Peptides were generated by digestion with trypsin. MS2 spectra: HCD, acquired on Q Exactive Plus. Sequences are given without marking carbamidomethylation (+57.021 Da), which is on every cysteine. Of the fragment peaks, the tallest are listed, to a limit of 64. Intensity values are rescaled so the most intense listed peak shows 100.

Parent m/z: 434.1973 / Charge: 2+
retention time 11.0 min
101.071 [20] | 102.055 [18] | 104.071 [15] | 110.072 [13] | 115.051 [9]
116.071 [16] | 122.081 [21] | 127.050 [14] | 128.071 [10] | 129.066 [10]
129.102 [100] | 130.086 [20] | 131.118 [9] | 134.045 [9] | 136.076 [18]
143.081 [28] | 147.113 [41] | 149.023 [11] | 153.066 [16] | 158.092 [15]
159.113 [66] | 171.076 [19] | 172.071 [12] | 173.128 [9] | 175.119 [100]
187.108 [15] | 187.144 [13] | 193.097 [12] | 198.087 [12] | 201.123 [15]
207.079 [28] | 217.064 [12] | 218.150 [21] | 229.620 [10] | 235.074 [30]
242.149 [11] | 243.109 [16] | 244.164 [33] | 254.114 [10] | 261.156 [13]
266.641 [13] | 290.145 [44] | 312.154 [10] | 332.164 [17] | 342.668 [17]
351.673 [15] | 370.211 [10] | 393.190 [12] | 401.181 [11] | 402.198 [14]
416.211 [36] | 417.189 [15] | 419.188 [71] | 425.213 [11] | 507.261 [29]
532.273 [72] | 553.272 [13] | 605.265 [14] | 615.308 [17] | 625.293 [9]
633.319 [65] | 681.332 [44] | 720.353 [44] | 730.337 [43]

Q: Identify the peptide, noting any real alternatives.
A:
1. M[Oxidation]STLEDR [0.99]

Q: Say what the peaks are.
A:
m/z 102.06: imm. E
m/z 158.09: y1-17
m/z 171.08: b2-64
m/z 175.12: y1
m/z 207.08: a2
m/z 217.06: b2-18
m/z 235.07: b2
m/z 266.64: y4^2
m/z 290.15: y2
m/z 351.67: y6-18^2
m/z 401.18: y3-18
m/z 402.20: precursor-64^2
m/z 419.19: y3
m/z 532.27: y4
m/z 615.31: y5-18
m/z 633.32: y5
m/z 720.35: y6

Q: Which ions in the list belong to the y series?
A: y1, y2, y3, y4, y5 and y6.

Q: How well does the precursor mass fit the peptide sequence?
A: The deviation from the calculated m/z of 434.1975 is -0.4 ppm.

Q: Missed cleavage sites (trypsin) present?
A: There are none.

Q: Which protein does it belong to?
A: Coatomer subunit alpha (AXG93_3671s1210, A0A176WJ72), residues 1000 to 1006 (not unique: other genes encoding it, 1).